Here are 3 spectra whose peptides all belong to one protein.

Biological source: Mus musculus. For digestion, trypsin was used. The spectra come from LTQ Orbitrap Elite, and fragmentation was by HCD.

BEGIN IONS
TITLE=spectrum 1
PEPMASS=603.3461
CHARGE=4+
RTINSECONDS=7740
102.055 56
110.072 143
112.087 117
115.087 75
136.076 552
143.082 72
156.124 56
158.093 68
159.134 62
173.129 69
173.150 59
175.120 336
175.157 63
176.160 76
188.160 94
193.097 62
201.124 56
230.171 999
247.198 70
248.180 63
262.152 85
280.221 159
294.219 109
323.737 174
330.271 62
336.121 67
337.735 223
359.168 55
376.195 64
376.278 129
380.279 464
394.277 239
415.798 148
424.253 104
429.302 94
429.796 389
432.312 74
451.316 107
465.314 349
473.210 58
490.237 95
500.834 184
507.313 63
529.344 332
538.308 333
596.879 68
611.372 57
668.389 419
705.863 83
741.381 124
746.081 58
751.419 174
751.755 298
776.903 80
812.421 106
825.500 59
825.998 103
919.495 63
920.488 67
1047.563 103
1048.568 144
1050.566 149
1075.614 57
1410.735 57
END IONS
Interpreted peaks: 102.055 Imm-E, 112.087 Imm-R-NH3, 115.087 AA-CO internal, 136.076 Imm-Y, 143.082 AA internal, 158.093 y1-NH3, 173.129 SL-CO internal, 175.120 y1, 201.124 SL internal, 230.171 intact tag, 262.152 y2, 294.219 b1(2+), 336.121 GYD internal, 337.735 b2(2+), 359.168 y3-NH3, 376.195 y3, 394.277 b3(2+), 424.253 y5(2+), 429.796 b4(2+), 465.314 b5(2+), 473.210 y4-NH3, 490.237 y4, 500.834 b6(2+), 529.344 b7(2+), 538.308 y7(2+), 668.389 b9(2+), 705.863 y10(2+), 741.381 y11(2+), 776.903 y12(2+), 812.421 y13(2+), 1075.614 y7, 1410.735 y10
Peptide: (tmt)-K(tmt)SLAAAGYDVEK(tmt)NNSR
Assignment confidence: 99%

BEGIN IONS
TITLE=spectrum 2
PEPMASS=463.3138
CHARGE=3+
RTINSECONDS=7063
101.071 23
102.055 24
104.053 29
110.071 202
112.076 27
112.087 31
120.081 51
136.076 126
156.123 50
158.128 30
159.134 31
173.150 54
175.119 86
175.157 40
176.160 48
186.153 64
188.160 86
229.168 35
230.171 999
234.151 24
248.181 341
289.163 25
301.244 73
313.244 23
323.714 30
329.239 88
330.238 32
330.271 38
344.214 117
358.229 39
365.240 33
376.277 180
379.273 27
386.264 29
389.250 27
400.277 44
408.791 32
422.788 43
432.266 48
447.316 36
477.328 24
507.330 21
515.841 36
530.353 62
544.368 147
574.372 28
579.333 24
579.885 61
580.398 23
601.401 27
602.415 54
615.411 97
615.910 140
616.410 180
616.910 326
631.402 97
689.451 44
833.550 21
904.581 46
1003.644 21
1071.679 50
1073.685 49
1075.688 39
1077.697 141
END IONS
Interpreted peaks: 230.171 intact tag, 301.244 a1, 329.239 b1, 376.277 y1, 379.273 b3(2+), 400.277 b2, 422.788 b4(2+), 447.316 y2, 530.353 y6(2+), 544.368 y3, 631.402 y4
Peptide: (tmt)-VAK(tmt)SPAK(tmt)
Assignment confidence: 99%

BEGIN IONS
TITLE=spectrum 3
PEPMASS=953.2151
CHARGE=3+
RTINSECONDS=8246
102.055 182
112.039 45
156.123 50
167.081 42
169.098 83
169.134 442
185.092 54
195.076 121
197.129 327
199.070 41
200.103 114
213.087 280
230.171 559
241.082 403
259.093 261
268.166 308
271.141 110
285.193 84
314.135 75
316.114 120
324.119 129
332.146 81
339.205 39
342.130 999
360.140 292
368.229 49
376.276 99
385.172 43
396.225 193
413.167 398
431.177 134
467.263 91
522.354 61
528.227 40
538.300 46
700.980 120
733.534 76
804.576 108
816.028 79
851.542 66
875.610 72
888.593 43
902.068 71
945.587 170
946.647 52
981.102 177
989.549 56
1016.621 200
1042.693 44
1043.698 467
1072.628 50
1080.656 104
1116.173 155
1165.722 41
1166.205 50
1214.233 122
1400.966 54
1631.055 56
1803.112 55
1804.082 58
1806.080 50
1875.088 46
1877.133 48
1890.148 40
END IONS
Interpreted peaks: 102.055 a1, 169.098 AP internal, 169.134 PV-CO internal, 197.129 PV internal, 200.103 AQ internal, 230.171 intact tag, 241.082 b2-H2O, 259.093 b2, 268.166 APV internal, 271.141 AQA internal, 332.146 a3, 339.205 APVA internal, 342.130 b3-H2O, 360.140 b3, 376.276 y1, 396.225 PVAQ internal, 413.167 b4-H2O, 431.177 b4, 467.263 PVAQA internal, 522.354 y6(2+), 528.227 b5, 538.300 PVAQAA internal, 700.980 y7(2+), 733.534 y2, 804.576 y3, 816.028 y9(2+), 851.542 y10(2+), 875.610 y4, 902.068 y11(2+), 945.587 y12(2+), 946.647 y5, 981.102 y13(2+), 1016.621 y14(2+), 1043.698 y6, 1080.656 y15(2+), 1116.173 y16(2+), 1165.722 y17(2+), 1214.233 y18(2+), 1400.966 y7, 1631.055 y9, 1803.112 y11, 1890.148 y12
Peptide: (ac)-SETAPVAQAASTATEK(tmt)PAAAK(tmt)K(tmt)
Assignment confidence: 99%

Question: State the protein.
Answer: Histone H1.1 (H1-1, P43275).

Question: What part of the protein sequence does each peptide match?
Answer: SETAPVAQAASTATEKPAAAKK (2-23), KSLAAAGYDVEKNNSR (66-81), VAKSPAK (177-183).

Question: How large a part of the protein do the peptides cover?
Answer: Of the 213 residues in the protein, the peptides cover 45, or 21%.